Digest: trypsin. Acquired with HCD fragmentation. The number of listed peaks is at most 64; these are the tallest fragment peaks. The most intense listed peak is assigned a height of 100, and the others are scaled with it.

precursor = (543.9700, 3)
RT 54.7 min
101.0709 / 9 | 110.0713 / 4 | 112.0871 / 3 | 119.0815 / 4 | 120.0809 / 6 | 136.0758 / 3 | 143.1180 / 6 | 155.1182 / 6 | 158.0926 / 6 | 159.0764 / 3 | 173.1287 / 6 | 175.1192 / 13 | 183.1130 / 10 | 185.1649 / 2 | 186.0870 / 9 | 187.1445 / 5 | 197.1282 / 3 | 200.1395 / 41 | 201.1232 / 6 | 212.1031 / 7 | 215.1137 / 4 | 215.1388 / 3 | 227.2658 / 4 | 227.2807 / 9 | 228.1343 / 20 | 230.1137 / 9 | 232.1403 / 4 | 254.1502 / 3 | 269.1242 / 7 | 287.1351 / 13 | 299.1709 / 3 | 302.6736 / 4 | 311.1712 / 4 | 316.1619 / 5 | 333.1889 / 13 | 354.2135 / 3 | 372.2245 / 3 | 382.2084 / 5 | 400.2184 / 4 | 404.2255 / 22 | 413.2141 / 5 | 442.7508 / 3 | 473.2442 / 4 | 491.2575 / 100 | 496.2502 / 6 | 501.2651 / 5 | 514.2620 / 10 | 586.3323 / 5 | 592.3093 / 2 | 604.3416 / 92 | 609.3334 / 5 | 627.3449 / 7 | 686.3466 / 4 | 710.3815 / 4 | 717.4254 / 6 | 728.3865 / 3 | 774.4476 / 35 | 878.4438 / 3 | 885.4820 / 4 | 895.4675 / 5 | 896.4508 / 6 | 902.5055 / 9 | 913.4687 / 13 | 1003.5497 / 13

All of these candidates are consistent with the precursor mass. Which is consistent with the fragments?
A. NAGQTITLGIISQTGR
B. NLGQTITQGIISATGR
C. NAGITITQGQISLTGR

Option B. Tally of matched b and y ions: 6 for A, 17 for B and 5 for C.

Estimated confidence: confident
Ions assigned: y5 = 491.2575; y6 = 604.3416; a2 = 200.1395; y8 = 774.4476; y4 = 404.2255; b2 = 228.1343; y10 = 1003.5497; y3 = 333.1889; y1 = 175.1192; internal-GQT = 287.1351; b9 = 913.4687; b5 = 514.2620; internal-IS-H2O = 183.1130; internal-GQ = 186.0870; imm(Q) = 101.0709; internal-QT = 230.1137; y9 = 902.5055; b6 = 627.3449; internal-QT-H2O = 212.1031; internal-GQT-H2O = 269.1242; y1-NH3 = 158.0926; b5-H2O = 496.2502; internal-IS = 201.1232; y7 = 717.4254; b9-NH3 = 896.4508; internal-IS-CO = 173.1287; b9-H2O = 895.4675; b6-H2O = 609.3334; y3-NH3 = 316.1619; internal-TI-CO = 187.1445; b4 = 413.2141; y6-H2O = 586.3323; y9-NH3 = 885.4820; y6++ = 302.6736; internal-LGQT = 400.2184; b7-H2O = 710.3815; y2-NH3 = 215.1137; y2 = 232.1403; y5-H2O = 473.2442; internal-LGQ = 299.1709; internal-TI = 215.1388; y9-H2O++ = 442.7508; internal-SA = 159.0764; b7 = 728.3865; imm(R-NH3) = 112.0871; internal-TI-H2O = 197.1282